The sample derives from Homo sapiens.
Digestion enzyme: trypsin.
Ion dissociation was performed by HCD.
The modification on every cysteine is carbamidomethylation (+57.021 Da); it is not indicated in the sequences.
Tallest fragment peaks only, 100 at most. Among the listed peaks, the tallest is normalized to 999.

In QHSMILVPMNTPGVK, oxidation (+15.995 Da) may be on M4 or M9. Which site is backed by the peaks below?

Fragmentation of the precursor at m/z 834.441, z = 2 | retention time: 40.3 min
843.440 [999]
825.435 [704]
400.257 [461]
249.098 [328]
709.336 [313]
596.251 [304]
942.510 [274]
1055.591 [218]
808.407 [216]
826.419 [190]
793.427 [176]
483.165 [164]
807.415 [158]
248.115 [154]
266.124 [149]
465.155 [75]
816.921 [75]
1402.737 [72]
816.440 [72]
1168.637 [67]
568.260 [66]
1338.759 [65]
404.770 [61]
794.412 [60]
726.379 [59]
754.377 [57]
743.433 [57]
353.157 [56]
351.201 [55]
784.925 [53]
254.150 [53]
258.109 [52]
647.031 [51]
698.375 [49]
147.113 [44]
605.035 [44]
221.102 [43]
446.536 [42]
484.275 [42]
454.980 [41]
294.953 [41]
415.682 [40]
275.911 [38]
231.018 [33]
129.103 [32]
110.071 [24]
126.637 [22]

Ion(s) y8 at 843.440, y9 at 942.510 and y10 at 1055.591: match for M4, no match for M9. The site of modification is M4; the peptide is QHSM[Oxidation]ILVPMNTPGVK.

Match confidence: 0.99
Assigned peaks: 110.07 imm H; 129.10 y1-H2O; 147.11 y1; 248.12 b2-H2O; 249.10 b2-NH3; 254.15 PGV internal; 266.12 b2; 353.16 b3; 400.26 y4; 483.17 b4-NH3; 484.28 y5-NH3; 596.25 b5-NH3; 709.34 b6-NH3; 807.42 b7-H2O; 808.41 b7-NH3; 825.44 b7; 826.42 y8-NH3; 843.44 y8; 942.51 y9; 1055.59 y10; 1402.74 y13